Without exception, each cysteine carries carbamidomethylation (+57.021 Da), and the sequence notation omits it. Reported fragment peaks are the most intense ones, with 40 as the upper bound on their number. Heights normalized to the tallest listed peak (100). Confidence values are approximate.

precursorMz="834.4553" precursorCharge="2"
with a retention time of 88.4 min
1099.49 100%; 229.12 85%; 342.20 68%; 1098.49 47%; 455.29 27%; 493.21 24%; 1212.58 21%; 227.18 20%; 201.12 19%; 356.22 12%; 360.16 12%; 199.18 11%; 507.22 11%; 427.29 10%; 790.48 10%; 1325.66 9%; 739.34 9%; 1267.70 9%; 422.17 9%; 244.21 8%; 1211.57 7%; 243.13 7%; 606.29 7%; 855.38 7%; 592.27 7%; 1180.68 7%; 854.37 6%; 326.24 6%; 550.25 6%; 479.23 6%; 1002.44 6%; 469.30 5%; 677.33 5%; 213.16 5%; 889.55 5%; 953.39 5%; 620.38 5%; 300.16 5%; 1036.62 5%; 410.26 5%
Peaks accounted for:
- 201.12: a2
- 229.12: b2
- 300.16: b3
- 620.38: y5
- 790.48: y7
- 889.55: y8
- 1036.62: y9
- 1180.68: y11
- 1267.70: y12
Potential peptides:
1. IDATSGSFVGLLNVFK, near certain, 99%
Mods: none
Calculated monoisotopic mass: 1666.8930 Da
Error: +1.8 ppm
Protein match: Uncharacterized protein (EHI_104760, C4LZ84)
Protein positions: 196-211
Organism: Entamoeba histolytica
Observed mass: 1666.896 Da
Order taken from the database: I1-D2, G6-S7, G10-L11, L12-K16
Likely also present: VEILLPFDFVACDK/2 at m/z 833.43, with b3 342.20, y3 422.17, b4 455.29, y4 493.21, y5 592.27, y6 739.34, y7 854.37, y9 1098.49, y10 1211.57

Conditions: The sample was sourced from Entamoeba histolytica HM-1:IMSS. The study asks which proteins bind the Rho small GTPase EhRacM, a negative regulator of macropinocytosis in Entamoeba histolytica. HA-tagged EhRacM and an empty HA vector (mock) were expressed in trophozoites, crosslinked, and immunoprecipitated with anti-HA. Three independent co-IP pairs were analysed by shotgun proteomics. Conditions of this sample: strain: HM-1:IMSS; material: trophozoites; genotype: empty vector (pEhEx-HA mock); treatment: DSP crosslinking; medium: BIS medium; extract: anti-HA co-immunoprecipitation eluate. Proteins were subjected to digestion with trypsin. Spectrometer: Orbitrap Fusion Lumos.